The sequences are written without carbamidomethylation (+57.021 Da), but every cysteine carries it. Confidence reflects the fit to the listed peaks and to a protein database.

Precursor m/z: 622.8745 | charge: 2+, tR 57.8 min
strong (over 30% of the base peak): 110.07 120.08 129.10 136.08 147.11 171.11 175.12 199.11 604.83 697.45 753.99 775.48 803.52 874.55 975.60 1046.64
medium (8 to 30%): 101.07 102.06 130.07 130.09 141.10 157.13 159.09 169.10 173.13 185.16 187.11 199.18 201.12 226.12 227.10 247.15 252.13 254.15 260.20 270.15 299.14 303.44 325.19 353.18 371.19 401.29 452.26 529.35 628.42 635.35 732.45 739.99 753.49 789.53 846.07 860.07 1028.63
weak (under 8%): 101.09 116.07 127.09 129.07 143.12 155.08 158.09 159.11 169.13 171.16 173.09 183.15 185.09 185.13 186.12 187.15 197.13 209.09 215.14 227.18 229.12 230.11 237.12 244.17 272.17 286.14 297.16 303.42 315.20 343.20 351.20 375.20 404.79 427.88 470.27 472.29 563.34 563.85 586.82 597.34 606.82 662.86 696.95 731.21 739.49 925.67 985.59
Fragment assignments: immonium Q = 101.07, immonium F = 120.08, y1-NH3 = 158.09, a2 = 171.11, y1 = 175.12, b2 = 199.11, b3-H2O = 252.13, b3 = 270.15, a4 = 343.20, b4-H2O = 353.18, b4 = 371.19, internal FVQ = 375.20, y3 = 401.29, b5-H2O = 452.26, y4 = 529.35, y10-H2O++ = 563.34, y10-H2O++ 13C = 563.85, y5 = 628.42, y6 = 775.48, y7 = 874.55, y8 = 975.60, y9-H2O = 1028.63, y9 = 1046.64
Candidates:
* TPATVFVQILR (0.99)
PTMs: none; Chemical formula: C58H97N15O15; Theoretical neutral mass: 1243.7289 Da; Mass error: +4.5 ppm; Share of listed intensity explained: 40%; Backbone bonds with an ion: 8 of 10; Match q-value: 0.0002; Residues the ladder does not order: T1-P2

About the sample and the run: Proteins were digested with trypsin. Mass spectrometer used: Q Exactive HF-X.